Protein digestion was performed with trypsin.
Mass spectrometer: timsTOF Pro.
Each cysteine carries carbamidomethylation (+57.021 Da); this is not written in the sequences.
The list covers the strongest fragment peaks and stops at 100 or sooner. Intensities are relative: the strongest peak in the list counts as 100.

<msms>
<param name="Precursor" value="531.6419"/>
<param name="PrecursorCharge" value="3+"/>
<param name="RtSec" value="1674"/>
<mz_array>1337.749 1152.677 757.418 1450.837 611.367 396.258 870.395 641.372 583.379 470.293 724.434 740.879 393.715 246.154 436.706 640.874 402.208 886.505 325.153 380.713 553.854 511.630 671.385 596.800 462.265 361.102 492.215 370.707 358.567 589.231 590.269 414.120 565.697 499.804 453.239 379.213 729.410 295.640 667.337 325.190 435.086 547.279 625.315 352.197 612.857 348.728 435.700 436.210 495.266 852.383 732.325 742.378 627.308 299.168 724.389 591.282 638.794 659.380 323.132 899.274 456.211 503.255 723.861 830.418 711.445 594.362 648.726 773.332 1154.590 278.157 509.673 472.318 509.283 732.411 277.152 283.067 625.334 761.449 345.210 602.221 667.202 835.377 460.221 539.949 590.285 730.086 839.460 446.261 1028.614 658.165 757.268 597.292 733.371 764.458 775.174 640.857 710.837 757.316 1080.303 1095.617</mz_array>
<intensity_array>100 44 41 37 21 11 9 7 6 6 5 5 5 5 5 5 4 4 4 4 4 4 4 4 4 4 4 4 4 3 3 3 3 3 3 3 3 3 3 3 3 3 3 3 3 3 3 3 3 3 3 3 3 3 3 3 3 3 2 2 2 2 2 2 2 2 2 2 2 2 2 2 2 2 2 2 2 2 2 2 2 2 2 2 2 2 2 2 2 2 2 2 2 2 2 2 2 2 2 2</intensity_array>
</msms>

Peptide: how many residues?
The peptide is 17 residues long.

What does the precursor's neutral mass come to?
1591.904 Da = 3 × (m/z − 1.00728).

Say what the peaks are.
1337.749: y14, 1152.677: y11, 757.418: y7, 1450.837: y15, 396.258: PGLK internal, 641.372: y13++ isotope, 246.154: y2, 640.874: y13++, 370.707: y7-NH3++, 499.804: y9++, 379.213: y7++, 547.279: y5, 352.197: b5-H2O, 761.449: y16++, 1028.614: b12-H2O

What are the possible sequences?
AAIGGAPGLKPITAEAR (prob. 99%)

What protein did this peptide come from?
Uncharacterized RNA methyltransferase CC_1326 (CC_1326, Q9A8M7), residues 310 to 326.

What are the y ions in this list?
y2, y5, y7, y9, y11, y13, y14, y15 and y16.

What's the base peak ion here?
m/z 1337.749 is assigned as y14, that is, the last 14 residues (GGAPGLKPITAEAR), charge 1+.